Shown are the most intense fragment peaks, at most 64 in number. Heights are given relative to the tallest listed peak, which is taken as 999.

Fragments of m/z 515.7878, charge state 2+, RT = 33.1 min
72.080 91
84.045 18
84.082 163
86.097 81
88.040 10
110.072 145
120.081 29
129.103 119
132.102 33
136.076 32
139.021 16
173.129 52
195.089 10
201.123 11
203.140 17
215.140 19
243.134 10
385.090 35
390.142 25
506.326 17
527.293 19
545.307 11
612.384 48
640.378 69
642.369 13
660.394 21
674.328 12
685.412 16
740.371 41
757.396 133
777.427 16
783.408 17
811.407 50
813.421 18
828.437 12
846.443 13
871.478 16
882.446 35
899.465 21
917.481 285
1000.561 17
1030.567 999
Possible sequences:
* SLRERDAAL (99%)
Calculated mass: 1029.5567 Da | Matched intensity: 56% | Taxon: Homo sapiens | Observed mass: 1029.561 Da | Stretches of unproven order: S1-L2, R3-E4
Explained peaks:
imm(E-H2O): 84.045
imm(L/I): 86.097
imm(D): 88.040
y1: 132.102
a2: 173.129
b2: 201.123
y2: 203.140
y5-H2O: 527.293
y5: 545.307
b5: 642.369
b6-NH3: 740.371
b6: 757.396
b7-NH3: 811.407
y7-NH3: 813.421
b7: 828.437
a8: 871.478
b8-NH3: 882.446
b8: 899.465
precursor: 1030.567

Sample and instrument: The biological material was derived from Homo sapiens. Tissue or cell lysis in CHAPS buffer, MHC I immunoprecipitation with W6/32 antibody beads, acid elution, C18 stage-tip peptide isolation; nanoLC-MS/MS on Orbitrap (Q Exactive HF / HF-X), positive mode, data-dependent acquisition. Data were acquired on peptides that had not been treated with a protease.